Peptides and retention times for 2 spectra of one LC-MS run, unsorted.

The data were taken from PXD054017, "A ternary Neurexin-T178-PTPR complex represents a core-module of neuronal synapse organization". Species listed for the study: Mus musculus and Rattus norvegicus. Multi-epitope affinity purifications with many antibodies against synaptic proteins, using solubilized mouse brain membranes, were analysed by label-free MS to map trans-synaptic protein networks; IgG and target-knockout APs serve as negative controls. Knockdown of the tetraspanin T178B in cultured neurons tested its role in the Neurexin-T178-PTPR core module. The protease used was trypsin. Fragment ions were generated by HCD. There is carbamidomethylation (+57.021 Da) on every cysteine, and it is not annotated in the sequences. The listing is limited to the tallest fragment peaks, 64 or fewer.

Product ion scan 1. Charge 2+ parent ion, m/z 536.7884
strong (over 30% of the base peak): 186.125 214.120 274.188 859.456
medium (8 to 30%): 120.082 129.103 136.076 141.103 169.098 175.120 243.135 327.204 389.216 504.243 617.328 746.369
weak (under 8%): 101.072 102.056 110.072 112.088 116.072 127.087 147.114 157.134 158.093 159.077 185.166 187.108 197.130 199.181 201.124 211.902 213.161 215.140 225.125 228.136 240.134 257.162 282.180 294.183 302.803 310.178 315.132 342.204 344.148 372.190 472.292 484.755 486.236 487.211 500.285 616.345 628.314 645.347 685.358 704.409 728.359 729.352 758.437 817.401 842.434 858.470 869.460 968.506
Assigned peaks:
| m/z | ion |
|---|---|
| 175.120 | y1 +R |
| 274.188 | y2 +V |
| 389.216 | y3 +D |
| 504.243 | y4 +N[Deamidated] |
| 617.328 | y5 +L |
| 746.369 | y6 +E |
| 859.456 | y7 +L |
| 214.120 | b2 +NV |
| 327.204 | b3 +L |
| 158.093 | y1-NH3 |
| 257.162 | y2-NH3 |
| 372.190 | y3-NH3 |
| 486.236 | y4-H2O |
| 728.359 | y6-H2O |
| 842.434 | y7-NH3 |
| 310.178 | b3-NH3 |
| 186.125 | a2 |
| 185.166 | internal VL-CO |
| 213.161 | internal VL |
| 215.140 | internal LE-CO |
| 225.125 | internal LE-H2O |
| 243.135 | internal LE |
| 342.204 | internal VLE |
| 344.148 | internal LN[Deamidated]D |
| 102.056 | imm E |
| 112.088 | imm R-NH3 |
First choice: NVLELN[Deamidated]DVR
Chance of being right: 99%
RT (min): 46.4

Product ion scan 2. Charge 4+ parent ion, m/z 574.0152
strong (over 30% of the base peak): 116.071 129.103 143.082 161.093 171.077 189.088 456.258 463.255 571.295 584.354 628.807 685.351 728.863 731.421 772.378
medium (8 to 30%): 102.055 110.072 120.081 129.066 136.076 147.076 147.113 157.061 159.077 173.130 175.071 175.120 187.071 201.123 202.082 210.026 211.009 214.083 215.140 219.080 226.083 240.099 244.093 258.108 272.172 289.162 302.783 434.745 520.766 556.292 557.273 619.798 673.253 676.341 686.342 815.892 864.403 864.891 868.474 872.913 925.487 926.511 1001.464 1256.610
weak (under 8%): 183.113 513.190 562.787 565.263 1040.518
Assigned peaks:
| m/z | ion |
|---|---|
| 175.120 | y1 +R |
| 272.172 | y2 +P |
| 456.258 | y4 +PS |
| 584.354 | y5 +K |
| 731.421 | y6 +F |
| 868.474 | y7 +H |
| 434.745 | y7++ |
| 463.255 | y8++ +G |
| 1040.518 | y9 +D |
| 520.766 | y9++ |
| 571.295 | y10++ +T |
| 1256.610 | y11 +D |
| 628.807 | y11++ |
| 685.351 | y12++ +L |
| 728.863 | y13++ +S |
| 772.378 | y14++ +S |
| 815.892 | y15++ +S |
| 872.913 | y16++ +N |
| 189.088 | b2 +ST |
| 562.787 | y10-NH3++ |
| 619.798 | y11-H2O++ |
| 676.341 | y12-H2O++ |
| 864.403 | y16-NH3++ |
| 171.077 | b2-H2O |
| 258.108 | b3-H2O |
| 161.093 | a2 |
| 147.076 | internal SS-CO |
| 157.061 | internal SS-H2O |
| 159.077 | internal GE-CO |
| 173.130 | internal SL-CO |
| 175.071 | internal SS |
| 183.113 | internal SL-H2O |
| 187.071 | internal GE |
| 201.123 | internal SL |
| 202.082 | internal NS |
| 226.083 | internal EN-H2O |
| 244.093 | internal EN |
| 102.055 | imm E |
| 110.072 | imm H |
| 120.081 | imm F |
First choice: STSSGENSSSLDTDGHFKPSPR
Chance of being right: 99%
RT (min): 29.5